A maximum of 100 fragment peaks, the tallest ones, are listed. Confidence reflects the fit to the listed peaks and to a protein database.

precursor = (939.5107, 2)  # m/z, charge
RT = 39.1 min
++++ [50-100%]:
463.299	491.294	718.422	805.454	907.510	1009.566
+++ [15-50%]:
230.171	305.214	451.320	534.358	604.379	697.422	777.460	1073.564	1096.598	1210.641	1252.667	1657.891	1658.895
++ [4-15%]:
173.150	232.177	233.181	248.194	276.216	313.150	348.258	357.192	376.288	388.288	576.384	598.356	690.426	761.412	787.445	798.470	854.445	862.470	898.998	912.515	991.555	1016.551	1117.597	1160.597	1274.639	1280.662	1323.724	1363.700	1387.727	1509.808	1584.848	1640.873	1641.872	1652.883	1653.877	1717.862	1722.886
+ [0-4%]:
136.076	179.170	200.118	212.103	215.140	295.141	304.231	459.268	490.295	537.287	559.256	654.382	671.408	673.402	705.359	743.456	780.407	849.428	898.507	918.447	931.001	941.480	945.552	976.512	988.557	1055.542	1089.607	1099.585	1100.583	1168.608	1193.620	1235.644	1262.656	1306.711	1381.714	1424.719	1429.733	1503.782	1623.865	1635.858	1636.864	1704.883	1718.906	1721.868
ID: (+304.21)-WLNSPNTYM(+15.99)K(+304.21)
ID confidence: firm
PTMs: a TMTpro tag on the N-terminus, oxidation on M9 and a TMTpro tag on K10 | Theoretical neutral mass: 1877.0003 Da | Precursor error: +3.5 ppm | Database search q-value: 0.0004 | From protein: Gamma-adducin (ADD3, Q9UEY8)
What each peak is: 451.32 y1; 598.36 y2; 862.47 y4; 976.51 y5; 1073.56 y6; 537.29 y6 2+; 1160.60 y7; 1274.64 y8; 1387.73 y9; 491.29 b1; 604.38 b2; 718.42 b3; 805.45 b4; 1016.55 b6; 1117.60 b7; 1280.66 b8; 534.36 y2-CH4SO; 697.42 y3-CH4SO; 798.47 y4-CH4SO; 912.52 y5-CH4SO; 1009.57 y6-CH4SO; 1096.60 y7-CH4SO; 1210.64 y8-CH4SO; 1323.72 y9-CH4SO; 787.45 b4-H2O; 1099.59 b7-H2O; 1262.66 b8-H2O; 1363.70 b9-CH4SO; 463.30 a1; 576.38 a2; 690.43 a3; 777.46 a4; 988.56 a6; 1089.61 a7; 1252.67 a8; 907.51 parent-CH4SO 2+; 931.00 parent-NH3 2+; 212.10 PN internal; 295.14 PNT-H2O internal; 313.15 PNT internal; 136.08 immonium Y; 305.21 tag ion; 1100.58 b7-H2O isotope

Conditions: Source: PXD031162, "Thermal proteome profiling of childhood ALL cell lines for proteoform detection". The specimen is from Homo sapiens. Cleaved with trypsin. Spectra were acquired by HCD fragmentation; the instrument was Q Exactive HF.